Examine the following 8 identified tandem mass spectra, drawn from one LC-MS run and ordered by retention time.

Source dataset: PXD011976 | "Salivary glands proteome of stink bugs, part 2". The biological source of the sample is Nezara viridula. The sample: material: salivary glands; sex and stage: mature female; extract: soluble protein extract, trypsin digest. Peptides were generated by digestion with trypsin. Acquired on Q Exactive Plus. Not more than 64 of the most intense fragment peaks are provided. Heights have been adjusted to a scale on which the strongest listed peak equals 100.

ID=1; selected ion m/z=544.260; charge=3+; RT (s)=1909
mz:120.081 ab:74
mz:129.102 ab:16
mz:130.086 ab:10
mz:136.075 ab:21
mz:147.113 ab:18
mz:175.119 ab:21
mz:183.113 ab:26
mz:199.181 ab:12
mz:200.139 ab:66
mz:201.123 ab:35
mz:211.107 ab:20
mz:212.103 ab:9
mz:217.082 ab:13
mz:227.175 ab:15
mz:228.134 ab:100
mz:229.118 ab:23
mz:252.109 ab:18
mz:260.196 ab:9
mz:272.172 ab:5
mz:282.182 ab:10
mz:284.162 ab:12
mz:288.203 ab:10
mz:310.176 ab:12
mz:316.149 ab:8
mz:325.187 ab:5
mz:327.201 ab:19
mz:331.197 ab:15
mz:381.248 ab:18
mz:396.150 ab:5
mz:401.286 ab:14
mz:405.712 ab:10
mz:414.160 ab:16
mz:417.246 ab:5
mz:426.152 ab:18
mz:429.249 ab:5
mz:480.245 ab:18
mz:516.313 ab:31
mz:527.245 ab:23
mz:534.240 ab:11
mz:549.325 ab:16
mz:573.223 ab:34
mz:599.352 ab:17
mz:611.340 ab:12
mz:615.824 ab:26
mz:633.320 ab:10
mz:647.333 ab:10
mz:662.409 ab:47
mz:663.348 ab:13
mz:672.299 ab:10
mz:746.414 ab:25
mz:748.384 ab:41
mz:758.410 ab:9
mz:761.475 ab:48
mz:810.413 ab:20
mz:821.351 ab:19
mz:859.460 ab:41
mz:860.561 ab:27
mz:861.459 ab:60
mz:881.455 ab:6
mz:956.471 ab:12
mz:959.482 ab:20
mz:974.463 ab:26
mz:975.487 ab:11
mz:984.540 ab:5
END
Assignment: NHPGQESAFM(+15.99)DILR, probability 99%
From protein: Neuropeptide (NEZAVI_LOCUS7024, A0A9P0MK92)
Protein's organism: Nezara viridula
Measured neutral mass: 1629.758 Da
Order not shown by the fragments: N1-H2, P3-Q5, E6-S7
Assigned peaks: 120.081 immonium F, 516.313 y4, 746.414 y6-CH4SO, 175.119 y1, 810.413 y6, 821.351 b8, 252.109 b2, 599.352 y5-CH4SO, 401.286 y3, 663.348 y5, 534.240 b5, 288.203 y2, 405.712 y6++, 881.455 y7

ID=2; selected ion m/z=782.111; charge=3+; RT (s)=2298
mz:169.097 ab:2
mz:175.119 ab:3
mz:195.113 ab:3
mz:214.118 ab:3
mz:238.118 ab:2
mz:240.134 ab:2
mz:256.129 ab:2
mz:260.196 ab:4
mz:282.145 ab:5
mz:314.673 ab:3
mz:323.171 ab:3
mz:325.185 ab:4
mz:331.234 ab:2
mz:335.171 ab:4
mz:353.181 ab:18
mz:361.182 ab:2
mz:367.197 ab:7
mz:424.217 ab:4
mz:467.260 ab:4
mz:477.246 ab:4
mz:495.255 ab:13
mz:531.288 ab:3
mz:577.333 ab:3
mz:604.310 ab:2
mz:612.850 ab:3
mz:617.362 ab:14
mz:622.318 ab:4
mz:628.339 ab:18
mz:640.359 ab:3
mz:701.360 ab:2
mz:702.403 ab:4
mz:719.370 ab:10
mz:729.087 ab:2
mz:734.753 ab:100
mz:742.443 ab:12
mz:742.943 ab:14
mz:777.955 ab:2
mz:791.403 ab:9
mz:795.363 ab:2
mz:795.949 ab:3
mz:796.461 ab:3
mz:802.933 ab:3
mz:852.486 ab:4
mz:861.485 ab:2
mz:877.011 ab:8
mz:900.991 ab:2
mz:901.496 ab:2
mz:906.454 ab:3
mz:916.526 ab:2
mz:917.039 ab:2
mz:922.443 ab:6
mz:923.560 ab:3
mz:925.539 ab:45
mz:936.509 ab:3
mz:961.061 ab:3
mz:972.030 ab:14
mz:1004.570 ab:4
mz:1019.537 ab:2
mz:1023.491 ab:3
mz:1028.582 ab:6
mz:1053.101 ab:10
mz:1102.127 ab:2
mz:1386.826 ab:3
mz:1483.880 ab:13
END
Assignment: AAPPSAPPTAPPPIRPPMPVAAIK, probability 90%
From protein: Dihydrolipoyllysine-residue succinyltransferase component of 2-oxoglutarate dehydrogenase complex, mitochondrial (NEZAVI_LOCUS3552, A0A9P0EA78)
Protein's organism: Nezara viridula
Measured neutral mass: 2343.311 Da
Order not shown by the fragments: P8-T9, P12-V20, I23-K24
Assigned peaks: 734.753 y22+++, 925.539 y18++, 353.181 int(APPS), 972.030 b20++, 742.943 y14++ iso1, 495.255 b6, 1483.880 y14, 742.443 y14++, 1053.101 y21++, 877.011 y17++, 367.197 int(APPT), 282.145 int(PPS), 1004.570 y20++, 702.403 y21+++, 260.196 y2, 424.217 b5, 467.260 a6, 477.246 b6-H2O, 1386.826 y13, 961.061 y19++, 240.134 b3, 777.955 y15++, 331.234 y3, 238.118 int(PSA-H2O), 916.526 y18-H2O++, 256.129 int(PSA)

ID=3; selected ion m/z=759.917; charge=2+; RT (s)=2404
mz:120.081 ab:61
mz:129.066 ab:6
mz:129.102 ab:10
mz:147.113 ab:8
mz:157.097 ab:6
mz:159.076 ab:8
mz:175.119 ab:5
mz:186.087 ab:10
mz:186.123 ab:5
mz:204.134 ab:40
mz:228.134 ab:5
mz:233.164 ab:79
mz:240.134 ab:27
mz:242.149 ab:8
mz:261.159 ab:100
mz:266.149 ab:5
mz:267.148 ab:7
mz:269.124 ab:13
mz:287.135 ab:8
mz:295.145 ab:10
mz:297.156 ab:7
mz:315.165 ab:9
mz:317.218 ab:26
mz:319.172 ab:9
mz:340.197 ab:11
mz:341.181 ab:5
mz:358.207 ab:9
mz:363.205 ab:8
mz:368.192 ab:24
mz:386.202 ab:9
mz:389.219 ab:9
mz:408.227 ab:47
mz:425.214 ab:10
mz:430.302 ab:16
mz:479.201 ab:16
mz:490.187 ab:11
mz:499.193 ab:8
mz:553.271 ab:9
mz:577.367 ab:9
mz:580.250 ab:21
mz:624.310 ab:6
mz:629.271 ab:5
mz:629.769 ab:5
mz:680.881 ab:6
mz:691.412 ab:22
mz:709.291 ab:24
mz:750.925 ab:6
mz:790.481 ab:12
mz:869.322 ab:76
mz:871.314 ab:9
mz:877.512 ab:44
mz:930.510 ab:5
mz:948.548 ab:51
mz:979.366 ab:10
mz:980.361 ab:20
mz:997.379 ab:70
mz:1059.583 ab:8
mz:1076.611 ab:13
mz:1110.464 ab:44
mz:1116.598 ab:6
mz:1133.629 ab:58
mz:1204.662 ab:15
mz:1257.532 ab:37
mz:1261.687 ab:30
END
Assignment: GTVGAGQASVNFLLGK, probability 99%
From protein: acylaminoacyl-peptidase (NEZAVI_LOCUS8065, A0A9P0MMM0)
Protein's organism: Nezara viridula
Measured neutral mass: 1517.819 Da
Order not shown by the fragments: G1-T2
Assigned peaks: 120.081 immonium F, 1133.629 y11, 948.548 y9, 877.512 y8, 204.134 y2, 1261.687 y13, 240.134 b3-H2O, 317.218 y3, 368.192 b5-H2O, 691.412 y6, 430.302 y4, 1204.662 y12, 269.124 int(QAS-H2O), 1076.611 y10, 790.481 y7, 425.214 b6-H2O, 129.102 y1-H2O, 186.087 int(GQ), 553.271 b7-H2O, 315.165 b4, 358.207 a5, 386.202 b5, 577.367 y5, 1059.583 y10-NH3, 159.076 b2, 287.135 int(QAS), 147.113 y1, 297.156 b4-H2O, 129.066 int(GA), 624.310 b8-H2O, 1116.598 y11-NH3, 680.881 y14++, 157.097 int(VG), 186.123 y2-H2O, 228.134 int(VGA)
Likely co-fragmented peptide: LFFLQC(+57.02)ETC(+57.02)GSR, charge 2, m/z 759.35; its peaks: 175.119 y1, 261.159 b2, 319.172 y3, 408.227 b3, 479.201 y4, 580.250 y5, 709.291 y6, 869.322 y7, 997.379 y8, 1110.464 y9, 1257.532 y10

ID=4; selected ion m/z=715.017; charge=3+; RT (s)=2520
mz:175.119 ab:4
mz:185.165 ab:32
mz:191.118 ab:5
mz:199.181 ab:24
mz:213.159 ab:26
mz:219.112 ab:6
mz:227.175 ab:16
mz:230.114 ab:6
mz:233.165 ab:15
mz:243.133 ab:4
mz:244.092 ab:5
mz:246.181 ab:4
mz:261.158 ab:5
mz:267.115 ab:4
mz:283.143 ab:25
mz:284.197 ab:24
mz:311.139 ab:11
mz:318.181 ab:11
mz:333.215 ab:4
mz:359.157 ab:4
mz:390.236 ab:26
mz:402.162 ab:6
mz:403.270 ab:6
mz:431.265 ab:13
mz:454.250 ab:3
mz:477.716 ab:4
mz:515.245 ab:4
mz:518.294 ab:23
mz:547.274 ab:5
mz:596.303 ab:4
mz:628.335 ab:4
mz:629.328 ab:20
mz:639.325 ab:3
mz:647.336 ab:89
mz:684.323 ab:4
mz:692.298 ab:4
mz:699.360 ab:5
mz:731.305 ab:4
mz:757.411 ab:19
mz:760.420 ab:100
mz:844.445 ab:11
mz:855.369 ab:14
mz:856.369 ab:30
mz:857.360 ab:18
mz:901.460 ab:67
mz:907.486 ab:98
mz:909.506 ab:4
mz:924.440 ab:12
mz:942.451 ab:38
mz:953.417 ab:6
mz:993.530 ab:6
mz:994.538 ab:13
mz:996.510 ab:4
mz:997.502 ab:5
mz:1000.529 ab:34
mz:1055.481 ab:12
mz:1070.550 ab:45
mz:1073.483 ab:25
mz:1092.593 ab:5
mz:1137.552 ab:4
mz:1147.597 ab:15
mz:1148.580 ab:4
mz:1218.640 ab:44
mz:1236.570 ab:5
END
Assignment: IITQGDAADGMYFIEQGSVK, probability 99%
From protein: cAMP-dependent protein kinase type II regulatory subunit (NEZAVI_LOCUS3738, A0A9P0EDM2)
Protein's organism: Nezara viridula
Measured neutral mass: 2142.029 Da
Order not shown by the fragments: T3-D6, A8-G10, V19-K20
Assigned peaks: 760.420 y7, 907.486 y8, 647.336 y6, 1070.550 y9, 942.451 b10, 390.236 y4, 283.143 int(YF-CO), 1073.483 b11, 199.181 a2, 518.294 y5, 629.328 y6-H2O, 227.175 b2, 233.165 int(FI-CO), 924.440 b10-H2O, 1055.481 b11-H2O, 311.139 int(YF), 402.162 int(TQGD), 230.114 int(TQ), 699.360 b7, 1236.570 b12, 261.158 int(FI), 244.092 int(GDA), 246.181 y2, 243.133 int(IE), 333.215 y3, 628.335 b6, 454.250 y8++

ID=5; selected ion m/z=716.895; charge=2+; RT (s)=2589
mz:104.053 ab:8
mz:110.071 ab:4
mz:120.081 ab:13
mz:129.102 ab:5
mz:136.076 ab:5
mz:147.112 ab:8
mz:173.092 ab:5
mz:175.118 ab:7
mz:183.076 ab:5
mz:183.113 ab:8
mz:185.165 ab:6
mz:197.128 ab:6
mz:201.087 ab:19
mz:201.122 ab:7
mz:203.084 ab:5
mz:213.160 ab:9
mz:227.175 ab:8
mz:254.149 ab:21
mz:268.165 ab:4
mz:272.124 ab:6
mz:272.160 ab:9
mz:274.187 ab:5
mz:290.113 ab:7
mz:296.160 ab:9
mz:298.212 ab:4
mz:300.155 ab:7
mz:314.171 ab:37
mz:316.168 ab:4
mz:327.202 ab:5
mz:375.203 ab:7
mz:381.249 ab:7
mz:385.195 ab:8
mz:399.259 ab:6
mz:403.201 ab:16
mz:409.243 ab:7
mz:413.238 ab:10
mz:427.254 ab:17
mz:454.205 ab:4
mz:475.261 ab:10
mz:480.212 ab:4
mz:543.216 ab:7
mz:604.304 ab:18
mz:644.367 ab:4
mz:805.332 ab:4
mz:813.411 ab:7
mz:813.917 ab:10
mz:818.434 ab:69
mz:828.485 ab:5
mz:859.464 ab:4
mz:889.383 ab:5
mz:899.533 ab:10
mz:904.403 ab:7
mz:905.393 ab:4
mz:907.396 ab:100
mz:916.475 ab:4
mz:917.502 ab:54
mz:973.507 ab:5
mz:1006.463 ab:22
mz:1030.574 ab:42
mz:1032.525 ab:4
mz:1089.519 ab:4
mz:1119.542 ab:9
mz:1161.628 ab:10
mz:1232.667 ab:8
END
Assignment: LSAMLVTLESNVR, probability 99%
From protein: PHD-type domain-containing protein (NEZAVI_LOCUS13360, A0A9P0MVH7)
Protein's organism: Nezara viridula
Measured neutral mass: 1431.775 Da
Order not shown by the fragments: L1-S2, T7-L8, S10-N11
Assigned peaks: 818.434 y7, 917.502 y8, 254.149 b3-H2O, 604.304 y5, 403.201 b4, 475.261 y4, 1161.628 y10, 272.160 b3, 1232.667 y11, 183.113 b2-H2O, 104.053 immonium M, 375.203 a4, 201.122 b2, 175.118 y1, 274.187 y2, 316.168 int(AML)

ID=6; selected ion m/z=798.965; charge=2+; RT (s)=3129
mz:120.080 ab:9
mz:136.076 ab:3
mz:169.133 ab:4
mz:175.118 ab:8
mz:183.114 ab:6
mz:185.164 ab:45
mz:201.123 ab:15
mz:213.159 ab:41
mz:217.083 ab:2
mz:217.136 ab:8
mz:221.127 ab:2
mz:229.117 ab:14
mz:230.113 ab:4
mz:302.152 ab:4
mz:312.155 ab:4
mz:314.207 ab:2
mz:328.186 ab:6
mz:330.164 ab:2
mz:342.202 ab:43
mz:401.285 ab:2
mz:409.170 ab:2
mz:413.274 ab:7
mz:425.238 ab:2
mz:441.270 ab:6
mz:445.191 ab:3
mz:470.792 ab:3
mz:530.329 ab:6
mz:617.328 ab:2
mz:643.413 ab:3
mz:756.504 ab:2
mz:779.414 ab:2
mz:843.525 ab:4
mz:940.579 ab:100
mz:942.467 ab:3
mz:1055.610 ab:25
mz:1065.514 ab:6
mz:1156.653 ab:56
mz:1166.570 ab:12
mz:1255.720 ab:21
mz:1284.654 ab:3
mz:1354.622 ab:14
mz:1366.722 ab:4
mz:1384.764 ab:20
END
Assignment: LVEVTDPSLIELIR, probability 99%
From protein: Lon protease homolog, mitochondrial (NEZAVI_LOCUS15370, A0A9P0MUK1)
Protein's organism: Nezara viridula
Measured neutral mass: 1595.915 Da
Order not shown by the fragments: L1-V2, S8-L9
Assigned peaks: 940.579 y8, 1156.653 y10, 185.164 a2, 342.202 b3, 213.159 b2, 1055.610 y9, 1255.720 y11, 1384.764 y12, 201.123 int(VT), 229.117 int(VE), 175.118 y1, 413.274 a4, 328.186 int(VEV), 530.329 y4, 441.270 b4, 183.114 int(VT-H2O), 312.155 int(EVT-H2O), 843.525 y7, 643.413 y5, 445.191 int(EVTD), 470.792 y8++, 401.285 y3, 314.207 a3, 330.164 int(EVT), 217.083 int(TD)
Likely co-fragmented peptide: IMGMTDEDLSAIFR, charge 2, m/z 799.88; its peaks: 302.152 b3, 1065.514 y9, 1166.570 y10, 1354.622 y12

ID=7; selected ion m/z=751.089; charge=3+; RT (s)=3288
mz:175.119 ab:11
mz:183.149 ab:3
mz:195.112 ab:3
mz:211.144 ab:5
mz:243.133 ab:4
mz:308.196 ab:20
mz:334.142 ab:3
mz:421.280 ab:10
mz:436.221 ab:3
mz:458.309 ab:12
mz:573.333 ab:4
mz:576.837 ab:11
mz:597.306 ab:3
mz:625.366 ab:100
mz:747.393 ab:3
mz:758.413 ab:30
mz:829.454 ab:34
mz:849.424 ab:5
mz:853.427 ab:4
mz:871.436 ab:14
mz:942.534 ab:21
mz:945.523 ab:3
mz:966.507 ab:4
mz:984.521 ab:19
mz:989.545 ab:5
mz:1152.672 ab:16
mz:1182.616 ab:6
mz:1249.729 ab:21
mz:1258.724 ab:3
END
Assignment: MTTVQQLSIPPLLAGQDALVR, probability 90%
From protein: ATP-dependent RNA helicase (NEZAVI_LOCUS11572, A0A9P0MTK3)
Protein's organism: Nezara viridula
Measured neutral mass: 2250.245 Da
Order not shown by the fragments: M1-T3, V4-I9, P11-L12, G15-Q16, A18-V20
Assigned peaks: 625.366 y12++, 829.454 y8, 758.413 y7, 1249.729 y12, 942.534 y9, 308.196 int(IPP), 984.521 b9-H2O, 1152.672 y11, 871.436 b8-H2O, 458.309 y4, 576.837 y11++, 175.119 y1, 421.280 int(IPPL), 211.144 int(IP), 573.333 y5, 183.149 int(IP-CO), 334.142 b3, 195.112 int(PP)

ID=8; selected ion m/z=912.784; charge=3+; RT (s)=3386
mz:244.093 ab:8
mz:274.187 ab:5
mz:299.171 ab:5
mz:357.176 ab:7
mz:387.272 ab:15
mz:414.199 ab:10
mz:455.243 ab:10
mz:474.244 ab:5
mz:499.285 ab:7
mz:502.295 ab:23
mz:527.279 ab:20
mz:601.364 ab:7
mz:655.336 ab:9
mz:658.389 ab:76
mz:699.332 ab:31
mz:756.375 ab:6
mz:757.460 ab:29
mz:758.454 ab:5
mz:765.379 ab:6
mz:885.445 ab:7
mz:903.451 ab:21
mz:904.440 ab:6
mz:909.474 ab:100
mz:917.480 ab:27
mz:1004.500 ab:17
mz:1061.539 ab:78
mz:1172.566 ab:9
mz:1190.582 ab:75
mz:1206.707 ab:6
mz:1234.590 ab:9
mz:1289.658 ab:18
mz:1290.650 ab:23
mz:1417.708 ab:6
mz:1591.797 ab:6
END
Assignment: GIQDLQTFLESSQVEGSC(+57.02)VGVDLVR, probability 99%
From protein: Uncharacterized protein (NEZAVI_LOCUS5297, A0A9P0H4W3)
Protein's organism: Nezara viridula
Measured neutral mass: 2735.330 Da
Order not shown by the fragments: G1-Q3, L9-E10, V24-R25
Assigned peaks: 1061.539 y10, 658.389 y6, 1190.582 y11, 757.460 y7, 917.480 y8, 502.295 y4, 1290.650 y12 iso1, 903.451 b8, 527.279 b5, 1289.658 y12, 1004.500 y9, 387.272 y3, 414.199 b4, 1172.566 y11-H2O, 655.336 b6, 244.093 int(QD), 885.445 b8-H2O, 499.285 a5, 357.176 int(IQD), 601.364 y5, 1591.797 y15, 756.375 b7, 1417.708 y13, 274.187 y2, 299.171 b3